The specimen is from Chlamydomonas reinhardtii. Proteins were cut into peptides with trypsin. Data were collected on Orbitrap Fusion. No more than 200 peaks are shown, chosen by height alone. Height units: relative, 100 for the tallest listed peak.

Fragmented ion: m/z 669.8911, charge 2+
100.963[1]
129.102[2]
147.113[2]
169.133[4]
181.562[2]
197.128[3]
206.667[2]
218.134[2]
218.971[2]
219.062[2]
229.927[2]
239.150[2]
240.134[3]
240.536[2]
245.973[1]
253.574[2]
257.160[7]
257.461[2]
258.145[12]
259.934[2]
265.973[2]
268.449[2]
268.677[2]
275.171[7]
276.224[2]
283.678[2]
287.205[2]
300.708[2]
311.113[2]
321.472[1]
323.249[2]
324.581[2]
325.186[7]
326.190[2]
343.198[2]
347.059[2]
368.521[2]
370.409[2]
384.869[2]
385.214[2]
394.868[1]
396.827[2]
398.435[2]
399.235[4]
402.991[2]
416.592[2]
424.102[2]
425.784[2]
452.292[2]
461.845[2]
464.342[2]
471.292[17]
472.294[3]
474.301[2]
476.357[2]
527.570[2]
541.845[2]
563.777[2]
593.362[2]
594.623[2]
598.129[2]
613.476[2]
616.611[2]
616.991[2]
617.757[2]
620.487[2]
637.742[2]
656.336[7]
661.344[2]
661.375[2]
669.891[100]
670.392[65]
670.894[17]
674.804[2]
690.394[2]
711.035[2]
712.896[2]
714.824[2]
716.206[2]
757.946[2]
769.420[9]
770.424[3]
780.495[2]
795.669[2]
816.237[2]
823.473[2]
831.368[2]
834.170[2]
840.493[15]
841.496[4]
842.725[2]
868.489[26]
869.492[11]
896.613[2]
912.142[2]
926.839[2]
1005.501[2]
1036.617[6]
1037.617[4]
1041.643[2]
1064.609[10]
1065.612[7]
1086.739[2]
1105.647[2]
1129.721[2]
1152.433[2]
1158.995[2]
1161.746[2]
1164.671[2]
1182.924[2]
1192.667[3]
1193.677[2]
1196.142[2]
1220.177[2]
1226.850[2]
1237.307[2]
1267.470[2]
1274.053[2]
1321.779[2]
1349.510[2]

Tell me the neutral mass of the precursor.
1337.768 Da, where the mass equals 2 times (m/z − 1.00728).

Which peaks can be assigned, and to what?
  147.113 y1
  275.171 y2
  471.292 y4
  399.235 b3
  656.336 b5
  769.420 b6
  385.214 b6 2+
  868.489 b7
  1064.609 b9
  1192.667 b10
  129.102 y1-H2O
  257.160 y2-H2O
  258.145 y2-NH3
  1164.671 y10-H2O
  840.493 a7
  1036.617 a9
  661.375 precursor-NH3 2+
  669.891 precursor 2+
  325.186 PVQ internal
  326.190 PVQ internal iso1
  472.294 y4 iso1
  670.392 precursor 2+ iso1
  670.894 precursor 2+ iso2
  770.424 b6 iso1
  841.496 a7 iso1
  869.492 b7 iso1
  1037.617 a9 iso1
  1065.612 b9 iso1
  1193.677 b10 iso1

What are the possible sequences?
#1 RLEQELVPVQK | 99%

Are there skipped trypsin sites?
1, namely after R1.

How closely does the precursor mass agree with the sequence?
The deviation from the calculated m/z of 669.8906 is +0.7 ppm.

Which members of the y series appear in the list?
y1, y2 and y4.

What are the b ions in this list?
b3, b5, b6, b7, b9 and b10.